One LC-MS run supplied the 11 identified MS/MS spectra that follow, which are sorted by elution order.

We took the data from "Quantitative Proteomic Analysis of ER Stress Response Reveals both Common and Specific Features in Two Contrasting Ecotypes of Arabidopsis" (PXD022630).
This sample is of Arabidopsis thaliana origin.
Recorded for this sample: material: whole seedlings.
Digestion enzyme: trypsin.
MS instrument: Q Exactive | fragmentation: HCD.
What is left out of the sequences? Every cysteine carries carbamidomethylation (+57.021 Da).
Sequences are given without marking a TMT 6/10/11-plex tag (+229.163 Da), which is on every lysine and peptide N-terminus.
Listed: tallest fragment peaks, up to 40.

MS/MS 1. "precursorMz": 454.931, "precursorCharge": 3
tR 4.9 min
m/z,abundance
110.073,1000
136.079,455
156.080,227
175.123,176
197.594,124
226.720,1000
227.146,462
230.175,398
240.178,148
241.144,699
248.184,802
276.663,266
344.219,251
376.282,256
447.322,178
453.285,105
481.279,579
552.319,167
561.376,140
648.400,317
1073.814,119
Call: NHAYSNAK
Estimated probability: 99%
Theoretical neutral mass: 1361.7457 Da
Matched intensity: 59%
Labelled peaks: y1 376.28; y2 447.32; y4 648.40; b1 344.22; b2 481.28; b2++ 241.14; b3 552.32; b3++ 276.66; a2 453.29; Imm-H 110.07; Imm-Y 136.08; tag ion 230.18

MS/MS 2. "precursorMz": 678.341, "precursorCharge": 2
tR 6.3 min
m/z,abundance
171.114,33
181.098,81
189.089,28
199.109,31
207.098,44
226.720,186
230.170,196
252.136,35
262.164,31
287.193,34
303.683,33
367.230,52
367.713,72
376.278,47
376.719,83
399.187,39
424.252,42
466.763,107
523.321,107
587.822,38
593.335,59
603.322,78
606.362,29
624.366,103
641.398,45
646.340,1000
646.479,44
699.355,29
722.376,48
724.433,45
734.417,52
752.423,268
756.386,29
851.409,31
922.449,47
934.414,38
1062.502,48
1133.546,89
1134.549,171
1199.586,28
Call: GM[+15.9949]AEEGCK
Estimated probability: 90%
Theoretical neutral mass: 1354.6627 Da
Matched intensity: 42%
Labelled peaks: y1 376.28; y3 593.34; y4 722.38; y5 851.41; y6 922.45; b1 287.19; b5-CH4SO 699.36; b6-CH4SO 756.39; prec-CH4SO++ 646.34; tag ion 230.17

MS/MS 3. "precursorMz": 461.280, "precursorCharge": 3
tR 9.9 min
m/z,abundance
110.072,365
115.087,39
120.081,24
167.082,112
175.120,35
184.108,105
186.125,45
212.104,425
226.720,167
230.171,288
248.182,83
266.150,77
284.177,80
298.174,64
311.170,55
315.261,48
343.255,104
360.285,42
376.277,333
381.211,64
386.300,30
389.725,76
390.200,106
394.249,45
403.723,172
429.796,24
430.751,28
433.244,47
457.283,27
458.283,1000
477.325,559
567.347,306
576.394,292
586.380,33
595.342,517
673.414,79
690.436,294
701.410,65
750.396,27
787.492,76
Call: LDHPNVTK
Estimated probability: 90%
Theoretical neutral mass: 1380.8131 Da
Matched intensity: 81%
Labelled peaks: y1 376.28; y2 477.33; y3 576.39; y4 690.44; y5 787.49; y5++ 394.25; b1 343.26; b2 458.28; b3 595.34; b3++ 298.17; b5++ 403.72; y4-NH3 673.41; a1 315.26; a3 567.35; internal PN-CO 184.11; internal PN 212.10; internal PNV 311.17; Imm-H 110.07; tag ion 230.17

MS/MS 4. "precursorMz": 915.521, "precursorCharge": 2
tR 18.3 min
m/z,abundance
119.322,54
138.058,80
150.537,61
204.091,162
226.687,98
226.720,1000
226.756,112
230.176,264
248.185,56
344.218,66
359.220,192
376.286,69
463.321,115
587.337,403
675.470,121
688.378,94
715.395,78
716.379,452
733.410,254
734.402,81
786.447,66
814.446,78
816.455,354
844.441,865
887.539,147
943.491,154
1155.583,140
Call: GGVGGEQEPDLVSK
Estimated probability: 90%
Theoretical neutral mass: 1828.9936 Da
Matched intensity: 22%
Labelled peaks: y1 376.29; y2 463.32; y4 675.47; y6 887.54; b2 344.22; b7 814.45; b8 943.49; b10 1155.58; a7 786.45; tag ion 230.18

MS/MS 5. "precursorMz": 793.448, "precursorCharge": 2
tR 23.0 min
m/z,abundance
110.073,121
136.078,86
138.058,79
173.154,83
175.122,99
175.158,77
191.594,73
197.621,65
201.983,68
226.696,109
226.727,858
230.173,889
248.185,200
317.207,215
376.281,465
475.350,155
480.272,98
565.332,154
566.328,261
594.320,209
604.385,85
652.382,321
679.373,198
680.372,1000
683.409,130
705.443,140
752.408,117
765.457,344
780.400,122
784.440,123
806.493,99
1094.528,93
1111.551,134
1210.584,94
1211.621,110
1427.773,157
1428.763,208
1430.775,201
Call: SYNWTTEVK
Estimated probability: 99%
Theoretical neutral mass: 1584.8554 Da
Matched intensity: 39%
Labelled peaks: y1 376.28; y2 475.35; y4 705.44; y5 806.49; b1 317.21; b2 480.27; b3 594.32; b4 780.40; b7 1111.55; a3 566.33; a4 752.41; prec-H2O++ 784.44; Imm-Y 136.08; tag ion 230.17

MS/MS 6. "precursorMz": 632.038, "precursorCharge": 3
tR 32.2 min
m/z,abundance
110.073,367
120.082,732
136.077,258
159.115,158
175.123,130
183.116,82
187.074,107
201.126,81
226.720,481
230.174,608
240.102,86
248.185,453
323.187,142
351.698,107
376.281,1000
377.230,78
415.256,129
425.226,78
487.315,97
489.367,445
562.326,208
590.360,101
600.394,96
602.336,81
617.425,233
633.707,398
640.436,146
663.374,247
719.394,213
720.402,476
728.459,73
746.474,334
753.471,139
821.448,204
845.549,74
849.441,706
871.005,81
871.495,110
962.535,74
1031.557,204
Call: GGAFTGEISVEQLK
Estimated probability: 99%
Theoretical neutral mass: 1893.0613 Da
Matched intensity: 62%
Labelled peaks: y1 376.28; y2 489.37; y3 617.43; y4 746.47; y5 845.55; b3 415.26; b4 562.33; b5 663.37; b6 720.40; b7 849.44; b8 962.54; y3-NH3 600.39; y4-H2O 728.46; b9-H2O 1031.56; a7 821.45; internal IS-H2O 183.12; internal GE 187.07; internal IS 201.13; Imm-F 120.08; tag ion 230.17

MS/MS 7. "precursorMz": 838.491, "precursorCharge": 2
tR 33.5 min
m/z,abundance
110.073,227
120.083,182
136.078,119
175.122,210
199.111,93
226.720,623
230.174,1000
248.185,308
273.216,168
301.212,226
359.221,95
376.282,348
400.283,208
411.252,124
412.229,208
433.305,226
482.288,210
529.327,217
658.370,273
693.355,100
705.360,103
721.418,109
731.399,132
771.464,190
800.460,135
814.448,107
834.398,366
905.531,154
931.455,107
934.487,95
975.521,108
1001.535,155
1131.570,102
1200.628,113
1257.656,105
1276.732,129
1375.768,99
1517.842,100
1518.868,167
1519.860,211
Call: AVEELTEELGK
Estimated probability: 99%
Theoretical neutral mass: 1674.9446 Da
Matched intensity: 39%
Labelled peaks: y1 376.28; y2 433.31; y6 905.53; y10 1375.77; b1 301.21; b2 400.28; b3 529.33; b4 658.37; b5 771.46; a1 273.22; tag ion 230.17

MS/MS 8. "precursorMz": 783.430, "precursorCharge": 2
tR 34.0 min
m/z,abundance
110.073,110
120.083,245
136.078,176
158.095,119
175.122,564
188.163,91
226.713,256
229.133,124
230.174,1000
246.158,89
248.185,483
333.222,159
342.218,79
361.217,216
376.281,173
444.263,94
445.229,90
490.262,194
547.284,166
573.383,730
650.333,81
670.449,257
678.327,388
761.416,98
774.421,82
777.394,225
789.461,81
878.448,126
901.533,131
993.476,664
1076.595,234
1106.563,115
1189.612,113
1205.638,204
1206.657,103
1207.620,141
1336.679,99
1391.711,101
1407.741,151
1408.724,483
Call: MEGMVTDLTLAR
Estimated probability: 95%
Close rivals: MEGMVTDITLAR (prob. 5%)
Mass alone cannot separate the I and L versions.
Theoretical neutral mass: 1564.8156 Da
Matched intensity: 65%
Labelled peaks, taking the likeliest candidate: y1 175.12; y2 246.16; y5 573.38; y7 789.46; y10 1076.60; y11 1205.64; b1 361.22; b2 490.26; b3 547.28; b4 678.33; b5 777.39; b6 878.45; b7 993.48; b8 1106.56; b9 1207.62; y1-NH3 158.10; y2-NH3 229.13; y3-NH3 342.22; a1 333.22; a4 650.33; prec-H2O++ 774.42; tag ion 230.17; y11 isotope 1206.66

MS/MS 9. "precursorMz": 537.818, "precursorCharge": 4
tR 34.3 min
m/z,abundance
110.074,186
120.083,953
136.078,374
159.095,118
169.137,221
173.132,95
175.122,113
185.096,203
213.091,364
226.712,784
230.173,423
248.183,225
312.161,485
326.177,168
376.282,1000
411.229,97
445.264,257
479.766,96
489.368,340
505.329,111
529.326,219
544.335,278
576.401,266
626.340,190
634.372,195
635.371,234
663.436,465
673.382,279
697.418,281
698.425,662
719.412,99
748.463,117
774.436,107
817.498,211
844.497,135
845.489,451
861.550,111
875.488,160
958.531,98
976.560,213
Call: QSVETTTPVDVVSSLK
Estimated probability: 99%
Theoretical neutral mass: 2147.2091 Da
Matched intensity: 40%
Labelled peaks: y1 376.28; y2 489.37; y3 576.40; y4 663.44; y6 861.55; b2 445.26; b3 544.34; b4 673.38; b5 774.44; b6 875.49; y8-H2O++ 529.33; b7-H2O 958.53; internal PVD 312.16; internal PVDV 411.23; tag ion 230.17

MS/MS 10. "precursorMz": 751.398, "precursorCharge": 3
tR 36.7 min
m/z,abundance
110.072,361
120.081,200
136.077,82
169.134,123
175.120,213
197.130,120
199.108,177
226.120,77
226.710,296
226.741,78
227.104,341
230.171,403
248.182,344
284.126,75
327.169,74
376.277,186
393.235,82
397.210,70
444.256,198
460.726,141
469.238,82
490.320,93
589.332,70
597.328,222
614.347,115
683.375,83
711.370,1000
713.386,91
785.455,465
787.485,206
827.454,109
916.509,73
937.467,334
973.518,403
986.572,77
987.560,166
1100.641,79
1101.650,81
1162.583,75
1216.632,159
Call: YGFNPEVGSVGMPVAETIR
Estimated probability: 99%
Theoretical neutral mass: 2251.1510 Da
Matched intensity: 61%
Labelled peaks: y1 175.12; y5 589.33; y7 785.46; y9 973.52; y12 1216.63; b1 393.24; b3 597.33; b4 711.37; b6 937.47; b9-H2O 1162.58; a4 683.38; internal PV-CO 169.13; internal PV 197.13; internal PE-CO 199.11; internal PE 227.10; internal PVAE 397.21; Imm-F 120.08; Imm-Y 136.08; tag ion 230.17

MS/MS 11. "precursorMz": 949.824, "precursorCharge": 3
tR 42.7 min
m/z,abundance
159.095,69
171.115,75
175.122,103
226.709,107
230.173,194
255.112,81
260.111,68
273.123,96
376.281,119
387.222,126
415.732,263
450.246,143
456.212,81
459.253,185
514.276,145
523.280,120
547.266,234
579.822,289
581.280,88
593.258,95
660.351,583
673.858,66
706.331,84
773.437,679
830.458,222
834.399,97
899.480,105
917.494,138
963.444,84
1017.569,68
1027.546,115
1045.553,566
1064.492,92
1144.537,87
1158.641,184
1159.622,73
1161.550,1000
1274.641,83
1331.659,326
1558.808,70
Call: DSDIIGSQIMGAVGIPTEQLCSGNR
Estimated probability: 99%
Theoretical neutral mass: 2846.4105 Da
Matched intensity: 74%
Labelled peaks: y1 175.12; y5 593.26; y7 834.40; y8 963.44; y9 1064.49; y10 1161.55; y10++ 581.28; y11 1274.64; y12 1331.66; b3 547.27; b4 660.35; b5 773.44; b6 830.46; b7 917.49; b8 1045.55; b9 1158.64; b7-H2O 899.48; b8-H2O 1027.55; a8 1017.57; internal IG 171.12; internal GSQ-H2O 255.11; internal MGA 260.11; internal GSQ 273.12; internal PTEQ 456.21; tag ion 230.17